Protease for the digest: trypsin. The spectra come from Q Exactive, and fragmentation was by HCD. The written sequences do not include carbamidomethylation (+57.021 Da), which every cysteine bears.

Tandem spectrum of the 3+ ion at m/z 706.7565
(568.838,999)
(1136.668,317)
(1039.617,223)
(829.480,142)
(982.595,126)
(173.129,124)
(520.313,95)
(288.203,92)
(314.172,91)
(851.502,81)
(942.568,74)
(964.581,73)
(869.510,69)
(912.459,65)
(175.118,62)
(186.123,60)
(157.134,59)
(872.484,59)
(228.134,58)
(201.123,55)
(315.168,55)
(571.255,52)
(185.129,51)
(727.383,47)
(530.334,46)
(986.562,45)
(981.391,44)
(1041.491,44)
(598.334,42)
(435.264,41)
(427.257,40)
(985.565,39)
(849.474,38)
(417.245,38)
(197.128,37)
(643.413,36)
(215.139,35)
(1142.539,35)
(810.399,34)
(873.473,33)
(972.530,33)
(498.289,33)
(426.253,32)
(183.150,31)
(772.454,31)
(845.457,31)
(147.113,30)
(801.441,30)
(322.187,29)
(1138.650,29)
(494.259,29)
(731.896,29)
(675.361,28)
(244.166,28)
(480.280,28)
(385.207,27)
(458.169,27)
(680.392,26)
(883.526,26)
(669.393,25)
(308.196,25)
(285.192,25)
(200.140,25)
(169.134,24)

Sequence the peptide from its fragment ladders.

The precursor appears at m/z 706.7565 with charge 3+; its neutral mass is 2117.248 Da.

y ladder (C-terminus first), start = water + proton (19.018):
y1 175.118: +156.100 = R
y2 288.203: +113.085 = L/I
y3 417.245: +129.042 = E
y4 530.334: +113.089 = L/I
y5 643.413: +113.079 = L/I
y6 772.454: +129.041 = E
y7 829.480: +57.026 = G
y8 942.568: +113.088 = L/I
y9 1039.617: +97.049 = P
y10 1136.668: +97.051 = P
MH+ minus the last y ion: 981.59 = a gap, left open

From a start of one proton (1.007), the b ions read from the N-terminal end:
b2 186.123: +185.116 = maybe G + K; order not shown
b3 285.192: +99.069 = V
b? 669.393: +384.201 = a gap, left open
b? 869.510: +200.117 = maybe L/I + S, or T + V; order not shown
b? 982.595: +113.085 = L/I

These steps get as far as <gap 185.116>V<gap 384.201><gap 200.117>LPPLGELLELR, leaving the gaps open. I and L are not distinguished.

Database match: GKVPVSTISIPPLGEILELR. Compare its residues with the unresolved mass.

185.116 = GK (calculated 185.116)
384.201 = PVST (calculated 384.201)
200.117 = IS (calculated 200.116)
Total: 2117.246 Da calculated, 2117.248 Da from the precursor.

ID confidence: confident, 99%
Explained peaks: 169.134 int VP-CO; 173.129 int IS-CO; 175.118 y1; 186.123 b2; 197.128 int VP; 201.123 int IS; 215.139 int TI; 285.192 b3; 288.203 y2; 308.196 int IPP; 385.207 int PVST; 417.245 y3; 426.253 b9-H2O^2; 435.264 b9^2; 494.259 int PPLGE; 498.289 int PVSTI; 520.313 y9^2; 530.334 y4; 568.838 y10^2; 643.413 y5; 669.393 b7; 772.454 y6; 829.480 y7; 851.502 b17^2; 869.510 b9; 942.568 y8; 964.581 b10-H2O; 982.595 b10; 1039.617 y9; 1136.668 y10